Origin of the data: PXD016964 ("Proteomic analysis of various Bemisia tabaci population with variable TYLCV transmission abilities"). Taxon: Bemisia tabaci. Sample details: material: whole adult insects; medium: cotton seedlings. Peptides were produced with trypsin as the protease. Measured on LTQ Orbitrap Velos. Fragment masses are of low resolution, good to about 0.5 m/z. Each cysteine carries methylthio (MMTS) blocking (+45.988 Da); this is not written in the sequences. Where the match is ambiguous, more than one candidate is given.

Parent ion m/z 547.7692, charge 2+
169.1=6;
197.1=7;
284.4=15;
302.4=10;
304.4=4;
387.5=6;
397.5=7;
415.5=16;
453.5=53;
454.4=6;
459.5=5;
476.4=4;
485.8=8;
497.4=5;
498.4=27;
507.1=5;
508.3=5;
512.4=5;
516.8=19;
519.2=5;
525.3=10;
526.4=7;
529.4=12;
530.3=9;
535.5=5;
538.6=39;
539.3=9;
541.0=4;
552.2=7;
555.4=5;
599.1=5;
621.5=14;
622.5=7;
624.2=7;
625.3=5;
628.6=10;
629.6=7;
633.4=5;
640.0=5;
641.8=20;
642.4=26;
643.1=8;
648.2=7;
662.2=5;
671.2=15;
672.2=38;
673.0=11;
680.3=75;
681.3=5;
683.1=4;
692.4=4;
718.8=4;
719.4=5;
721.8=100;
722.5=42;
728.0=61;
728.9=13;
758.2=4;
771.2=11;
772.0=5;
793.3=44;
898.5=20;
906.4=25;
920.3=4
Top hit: TSLLQVCER, 99%
Elemental formula: C44H79N13O15S2
Calculated mass: 1093.5260 Da
Explained intensity: 35%
Protein: Vinculin (BEMITA_LOCUS4833, A0A9P0F2K2)
Position in protein: 903-911
Taxon: Bemisia tabaci
Neutral mass: 1093.524 Da
Labelled peaks:
y5: 680.3
y7++ or y3: 453.5
y6: 793.3
precursor-H2O++: 538.6
b6: 642.4
y7: 906.4
b4: 415.5
b3-H2O: 284.4
b3: 302.4
b5-H2O: 525.3
y4: 552.2
y5 M+1: 681.3
y8++: 497.4